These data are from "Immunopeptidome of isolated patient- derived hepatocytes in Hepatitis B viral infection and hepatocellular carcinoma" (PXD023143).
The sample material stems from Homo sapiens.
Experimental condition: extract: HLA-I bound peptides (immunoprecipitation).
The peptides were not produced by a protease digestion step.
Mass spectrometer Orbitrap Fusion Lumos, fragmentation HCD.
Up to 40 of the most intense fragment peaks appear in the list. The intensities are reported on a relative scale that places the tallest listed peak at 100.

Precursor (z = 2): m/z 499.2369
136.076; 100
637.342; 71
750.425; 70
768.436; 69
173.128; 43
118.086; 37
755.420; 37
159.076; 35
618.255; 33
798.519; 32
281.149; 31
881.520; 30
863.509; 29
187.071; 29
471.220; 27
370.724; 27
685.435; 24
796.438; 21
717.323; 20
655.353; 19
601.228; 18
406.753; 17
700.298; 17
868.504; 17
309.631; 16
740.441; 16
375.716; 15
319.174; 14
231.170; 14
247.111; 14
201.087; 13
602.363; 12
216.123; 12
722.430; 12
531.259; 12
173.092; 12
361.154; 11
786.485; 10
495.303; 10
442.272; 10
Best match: DAANVM(ox)VYV - confident
Mods: oxidation on M6; Formula: C43H68N10O15S; Calculated monoisotopic mass: 996.4586 Da; Precursor mass error: +0.6 ppm; Explained intensity: 34%; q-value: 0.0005; Protein match: Lysine-specific demethylase 3A (KDM3A, Q9Y4C1); Observed mass: 996.459 Da; Order taken from the database: D1-A2, A3-V5
Ions assigned: 118.086 y1, 136.076 immonium Y, 159.076 a2, 187.071 b2, 281.149 y2, 361.154 int. NVM(ox), 471.220 b5, 601.228 b6-NH3, 618.255 b6, 700.298 b7-NH3, 717.323 b7
Probable second peptide in the scan: EALARNLLV [z=2] - 201.087 b2, 231.170 y2, 655.353 b6, 685.435 y6, 768.436 b7, 798.519 y7, 881.520 b8